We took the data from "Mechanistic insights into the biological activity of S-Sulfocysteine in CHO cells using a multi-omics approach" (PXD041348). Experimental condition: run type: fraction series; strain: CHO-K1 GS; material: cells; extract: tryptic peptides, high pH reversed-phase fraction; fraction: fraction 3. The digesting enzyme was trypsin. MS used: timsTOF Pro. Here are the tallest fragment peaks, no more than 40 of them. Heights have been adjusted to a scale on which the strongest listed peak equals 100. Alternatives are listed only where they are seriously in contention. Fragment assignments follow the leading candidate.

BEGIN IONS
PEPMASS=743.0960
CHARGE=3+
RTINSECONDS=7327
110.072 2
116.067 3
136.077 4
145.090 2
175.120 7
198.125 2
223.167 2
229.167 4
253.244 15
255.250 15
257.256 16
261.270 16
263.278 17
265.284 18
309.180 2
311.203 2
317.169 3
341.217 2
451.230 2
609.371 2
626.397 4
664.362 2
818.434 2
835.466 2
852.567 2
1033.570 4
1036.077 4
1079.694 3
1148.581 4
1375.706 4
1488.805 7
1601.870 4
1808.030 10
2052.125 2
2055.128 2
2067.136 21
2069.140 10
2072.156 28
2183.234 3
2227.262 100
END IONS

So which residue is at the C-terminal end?
R, arginine.

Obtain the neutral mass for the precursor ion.
Subtract 1.00728 from the m/z and multiply the result by 3: 2226.266 Da.

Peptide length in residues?
The peptide has 17 residues.

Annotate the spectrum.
{"175.120": "y1 +R", "626.397": "y5", "852.567": "y7 +LI", "1079.694": "y9 +NI", "1808.030": "y16", "835.466": "b5", "1033.570": "b7 +PT", "1148.581": "b8 +D", "1375.706": "b10 +NI", "1488.805": "b11 +L", "1601.870": "b12 +I", "609.371": "y5-NH3", "818.434": "b5-NH3", "2227.262": "prec"}

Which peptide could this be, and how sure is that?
{"[TMTpro]-DATSRPTDNILIPQLIR": "99%"}

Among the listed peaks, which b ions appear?
b5, b7, b8, b10, b11 and b12.